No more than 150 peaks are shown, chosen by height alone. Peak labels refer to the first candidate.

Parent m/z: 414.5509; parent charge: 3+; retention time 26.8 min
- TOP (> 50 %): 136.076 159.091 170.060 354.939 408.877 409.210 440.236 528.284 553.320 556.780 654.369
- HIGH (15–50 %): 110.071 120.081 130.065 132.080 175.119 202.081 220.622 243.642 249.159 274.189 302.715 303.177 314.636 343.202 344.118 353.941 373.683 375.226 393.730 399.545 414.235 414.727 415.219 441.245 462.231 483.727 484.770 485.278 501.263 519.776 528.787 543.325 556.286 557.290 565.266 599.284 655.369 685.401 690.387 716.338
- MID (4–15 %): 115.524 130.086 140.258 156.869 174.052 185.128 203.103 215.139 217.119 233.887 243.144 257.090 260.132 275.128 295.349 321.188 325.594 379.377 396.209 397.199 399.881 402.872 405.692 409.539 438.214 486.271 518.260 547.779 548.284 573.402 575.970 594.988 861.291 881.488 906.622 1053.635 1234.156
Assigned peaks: 175.12 y1, 303.18 y2, 440.24 y3, 220.62 y3^2+, 553.32 y4, 654.37 y5, 881.49 y7, 441.25 y7^2+, 484.77 y8^2+, 528.28 y9^2+, 375.23 y6-H2O^2+, 519.78 y9-NH3^2+, 408.88 parent-NH3^3+, 110.07 imm. H, 159.09 imm. W, 409.21 parent-NH3^3+ M+1, 528.79 y9^2+ M+1, 655.37 y5 M+1
Peptide: WSSNLTIHQR - very high, 99%
Mods: none; Chemical formula: C54H84N18O16; Monoisotopic mass: 1240.6313 Da; Precursor error: -0.3 ppm; Explained intensity: 36%

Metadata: Experimental condition: run type: standard. Fragmented using HCD. Material: synthetic peptides.